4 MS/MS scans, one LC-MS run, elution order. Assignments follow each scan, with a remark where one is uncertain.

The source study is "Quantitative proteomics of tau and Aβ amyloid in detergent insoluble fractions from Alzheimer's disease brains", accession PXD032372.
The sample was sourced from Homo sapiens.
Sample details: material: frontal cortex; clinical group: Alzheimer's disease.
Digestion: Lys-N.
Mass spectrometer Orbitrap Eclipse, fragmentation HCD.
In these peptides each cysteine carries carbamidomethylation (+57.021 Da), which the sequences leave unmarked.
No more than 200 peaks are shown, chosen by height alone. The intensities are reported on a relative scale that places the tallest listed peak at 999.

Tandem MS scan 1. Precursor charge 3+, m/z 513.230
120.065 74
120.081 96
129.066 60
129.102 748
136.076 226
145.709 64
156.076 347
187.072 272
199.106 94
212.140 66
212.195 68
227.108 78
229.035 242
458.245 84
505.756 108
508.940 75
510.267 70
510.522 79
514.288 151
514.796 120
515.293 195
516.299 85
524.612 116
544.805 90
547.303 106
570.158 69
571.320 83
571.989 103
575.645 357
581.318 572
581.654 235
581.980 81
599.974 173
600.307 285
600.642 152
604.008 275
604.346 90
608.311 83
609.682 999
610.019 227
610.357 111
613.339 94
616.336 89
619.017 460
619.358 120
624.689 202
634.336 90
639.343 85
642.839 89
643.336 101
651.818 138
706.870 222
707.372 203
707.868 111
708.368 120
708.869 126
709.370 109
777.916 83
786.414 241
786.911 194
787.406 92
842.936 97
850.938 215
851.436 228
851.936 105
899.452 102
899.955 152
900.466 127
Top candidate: no reliable match

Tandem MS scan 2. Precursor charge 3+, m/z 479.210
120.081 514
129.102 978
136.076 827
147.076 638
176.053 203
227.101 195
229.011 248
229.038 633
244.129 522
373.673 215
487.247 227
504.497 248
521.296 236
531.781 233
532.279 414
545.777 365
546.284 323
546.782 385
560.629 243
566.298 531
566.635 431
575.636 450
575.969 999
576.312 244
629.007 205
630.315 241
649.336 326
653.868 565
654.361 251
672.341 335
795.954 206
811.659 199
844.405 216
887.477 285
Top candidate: no reliable match

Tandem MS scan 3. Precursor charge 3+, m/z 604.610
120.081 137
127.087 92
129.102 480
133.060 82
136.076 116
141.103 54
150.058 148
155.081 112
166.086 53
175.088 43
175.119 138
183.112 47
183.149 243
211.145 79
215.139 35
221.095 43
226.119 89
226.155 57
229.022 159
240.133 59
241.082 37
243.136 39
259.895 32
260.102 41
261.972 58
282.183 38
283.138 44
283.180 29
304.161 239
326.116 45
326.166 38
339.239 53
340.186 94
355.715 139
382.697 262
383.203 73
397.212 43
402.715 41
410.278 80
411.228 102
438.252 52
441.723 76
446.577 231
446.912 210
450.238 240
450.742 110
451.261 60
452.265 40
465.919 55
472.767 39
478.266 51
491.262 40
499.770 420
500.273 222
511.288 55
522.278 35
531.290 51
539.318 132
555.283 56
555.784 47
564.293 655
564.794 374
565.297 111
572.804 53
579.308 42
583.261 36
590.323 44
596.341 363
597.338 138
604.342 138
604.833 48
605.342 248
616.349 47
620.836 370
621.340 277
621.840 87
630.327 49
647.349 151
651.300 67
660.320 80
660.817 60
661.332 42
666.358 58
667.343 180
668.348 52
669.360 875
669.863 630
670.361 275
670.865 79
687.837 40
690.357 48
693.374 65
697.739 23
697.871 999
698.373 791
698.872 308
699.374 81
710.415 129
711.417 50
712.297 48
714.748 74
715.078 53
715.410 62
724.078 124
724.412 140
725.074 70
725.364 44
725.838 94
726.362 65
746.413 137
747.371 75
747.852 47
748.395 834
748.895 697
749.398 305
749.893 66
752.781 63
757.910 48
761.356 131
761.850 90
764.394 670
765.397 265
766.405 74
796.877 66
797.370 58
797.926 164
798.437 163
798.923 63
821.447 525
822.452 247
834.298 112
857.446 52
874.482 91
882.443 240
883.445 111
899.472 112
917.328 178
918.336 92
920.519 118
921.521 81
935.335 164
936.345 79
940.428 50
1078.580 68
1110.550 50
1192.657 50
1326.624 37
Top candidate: KCGEDDETIPSEYRL
Match probability: 85%
Next best: n/a
Formula: C75H118N20O30S
Monoisotopic mass: 1810.8043 Da
Intensity explained: 12%
Protein match: Calpastatin (CAST, P20810)
Organism: Homo sapiens
Peak identities: immonium Y 136.076, y6^2 382.697, y3 451.261, y11-H2O^2 660.320, y11-H2O^2 M+1 660.817, y5 667.343, y5 M+1 668.348, y6-NH3 747.371, y6 764.394, y6 M+1 765.397, y6 M+2 766.405, b7 834.298, b8-H2O 917.328, b8-H2O M+1 918.336, b8 935.335, b8 M+1 936.345
Further peaks fit a co-eluting peptide: KPLAEGPQVTGPIEVPAARAEER/4 at m/z 604.58, with y1 175.119, b2 226.155, y2 304.161, b3 339.239, b4 410.278, b5 539.318, b6 596.341, b8 821.447, y8 899.472, b9 920.519, b11 1078.580

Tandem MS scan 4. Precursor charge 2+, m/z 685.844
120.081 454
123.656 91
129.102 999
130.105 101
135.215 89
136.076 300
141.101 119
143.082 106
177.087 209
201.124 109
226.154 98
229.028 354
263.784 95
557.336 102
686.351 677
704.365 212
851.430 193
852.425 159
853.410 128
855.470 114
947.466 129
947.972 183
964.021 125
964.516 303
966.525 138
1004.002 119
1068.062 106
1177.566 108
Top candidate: KELSVM[+15.9949]FIETSA
Match probability: 90%
Next best: n/a
Formula: C60H99N13O21S
Monoisotopic mass: 1369.6799 Da
Intensity explained: 23%
Protein match: Ras-related protein Rab-6B (RAB6B, Q9NRW1)
Organism: Homo sapiens
Peak identities: immonium F 120.081, y2 177.087, b6 704.365, b7 851.430, b8 964.516